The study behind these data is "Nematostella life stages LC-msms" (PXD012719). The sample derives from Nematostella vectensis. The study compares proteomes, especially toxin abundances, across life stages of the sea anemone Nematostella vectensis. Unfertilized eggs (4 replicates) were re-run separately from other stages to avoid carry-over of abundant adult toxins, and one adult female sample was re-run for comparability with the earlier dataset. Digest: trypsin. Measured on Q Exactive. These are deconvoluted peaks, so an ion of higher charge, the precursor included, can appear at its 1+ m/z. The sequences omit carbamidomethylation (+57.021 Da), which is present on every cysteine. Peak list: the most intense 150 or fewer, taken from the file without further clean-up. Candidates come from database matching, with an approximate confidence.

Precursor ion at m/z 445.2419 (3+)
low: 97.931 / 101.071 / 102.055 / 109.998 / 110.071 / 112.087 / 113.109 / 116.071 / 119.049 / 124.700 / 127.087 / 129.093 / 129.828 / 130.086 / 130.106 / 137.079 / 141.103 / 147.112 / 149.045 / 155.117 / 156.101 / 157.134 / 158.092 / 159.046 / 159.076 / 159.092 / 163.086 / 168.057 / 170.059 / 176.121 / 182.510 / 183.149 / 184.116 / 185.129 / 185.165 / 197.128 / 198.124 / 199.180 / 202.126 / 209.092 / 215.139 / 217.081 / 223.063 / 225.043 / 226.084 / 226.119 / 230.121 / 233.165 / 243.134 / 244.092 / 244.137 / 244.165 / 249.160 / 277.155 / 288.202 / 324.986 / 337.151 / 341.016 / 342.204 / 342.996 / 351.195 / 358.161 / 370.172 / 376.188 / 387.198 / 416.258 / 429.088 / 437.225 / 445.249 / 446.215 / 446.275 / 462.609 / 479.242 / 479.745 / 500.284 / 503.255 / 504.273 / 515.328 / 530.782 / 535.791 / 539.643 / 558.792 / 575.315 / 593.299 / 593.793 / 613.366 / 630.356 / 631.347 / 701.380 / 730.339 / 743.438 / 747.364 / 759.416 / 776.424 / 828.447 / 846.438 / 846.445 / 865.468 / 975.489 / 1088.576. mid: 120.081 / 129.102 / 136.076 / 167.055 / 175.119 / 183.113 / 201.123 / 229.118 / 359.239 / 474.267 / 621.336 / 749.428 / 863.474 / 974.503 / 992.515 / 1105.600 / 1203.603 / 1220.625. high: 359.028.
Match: LDLENKFDALR
Confidence: high
Other contenders: none in contention
Mods: none | Matched intensity: 53% | Bonds covered: 10 of 10 | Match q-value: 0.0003 | Source protein: Protein CDV3 homolog (NEMVEDRAFT_v1g244991, A7SFV4) | Observed mass: 1332.704 Da | Stretches of unproven order: none
Fragment assignments: 175.119 = y(1) | 288.202 = y(2) | 359.239 = y(3) | 474.267 = y(4) | 621.336 = y(5) | 749.428 = y(6) | 863.474 = y(7) | 992.515 = y(8) | 1105.600 = y(9) | 1220.625 = y(10) | 229.118 = b(2) | 342.204 = b(3) | 158.092 = y(1)-NH3 | 846.445 = y(7)-NH3 | 974.503 = y(8)-H2O | 1088.576 = y(9)-NH3 | 1203.603 = y(10)-NH3 | 479.242 = b(8)-H2O(2+) | 201.123 = a(2) | 157.134 = int(AL-CO) | 185.129 = int(AL) | 215.139 = int(LE-CO) | 226.084 = int(EN-H2O) | 243.134 = int(LE) | 244.092 = int(EN) | 358.161 = int(DLE) | 102.055 = immonium E | 112.087 = immonium R-NH3 | 120.081 = immonium F | 176.121 = y(1) 13C | 202.126 = a(2) 13C | 230.121 = b(2) 13C | 244.137 = int(LE) 13C